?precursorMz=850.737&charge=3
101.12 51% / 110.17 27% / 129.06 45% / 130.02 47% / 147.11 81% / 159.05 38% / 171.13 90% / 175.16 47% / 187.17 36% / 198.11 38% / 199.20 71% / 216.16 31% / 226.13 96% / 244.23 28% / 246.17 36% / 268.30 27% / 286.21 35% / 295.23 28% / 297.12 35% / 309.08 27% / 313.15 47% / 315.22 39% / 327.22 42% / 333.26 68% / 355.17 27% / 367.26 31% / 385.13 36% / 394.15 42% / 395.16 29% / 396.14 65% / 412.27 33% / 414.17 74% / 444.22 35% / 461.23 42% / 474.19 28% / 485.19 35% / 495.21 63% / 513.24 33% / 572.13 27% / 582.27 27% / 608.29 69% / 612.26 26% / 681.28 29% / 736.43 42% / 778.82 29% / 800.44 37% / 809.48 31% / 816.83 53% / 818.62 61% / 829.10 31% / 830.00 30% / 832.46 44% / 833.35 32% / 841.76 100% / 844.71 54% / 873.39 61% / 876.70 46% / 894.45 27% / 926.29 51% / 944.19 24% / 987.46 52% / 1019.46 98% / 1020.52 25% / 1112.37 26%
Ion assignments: 110.17 imm H, 129.06 y1-H2O, 147.11 y1, 171.13 a2, 246.17 y2, 309.08 b3-H2O, 327.22 b3, 333.26 y3, 396.14 b4-H2O, 414.17 b4, 461.23 y4, 495.21 b5-H2O, 513.24 b5, 572.13 b11²⁺, 582.27 b6-H2O, 608.29 y5, 612.26 y15-H2O³⁺ or y15-NH3³⁺, 681.28 b7-H2O, 736.43 y6, 844.71 p-H2O³⁺, 873.39 y7, 926.29 y15²⁺, 1019.46 y17²⁺, 1020.52 y8, 1112.37 y19²⁺
Rank 1: TPQSVSVVTNEEMQM[Oxidation]HQFQSVK
How sure: likely
Other candidates: TPQSVSVVTNEEM[Oxidation]QMHQFQSVK (unlikely)
Precursor neutral mass: 2549.189 Da

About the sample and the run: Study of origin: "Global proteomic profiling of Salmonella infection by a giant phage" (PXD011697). Source organism: Salmonella phage SPN3US. The sample: material: cells; medium: M9CA medium with glucose. Protein digestion was performed with trypsin. Analysis was carried out on Orbitrap Fusion Lumos. Fragment tolerance: 0.5 m/z.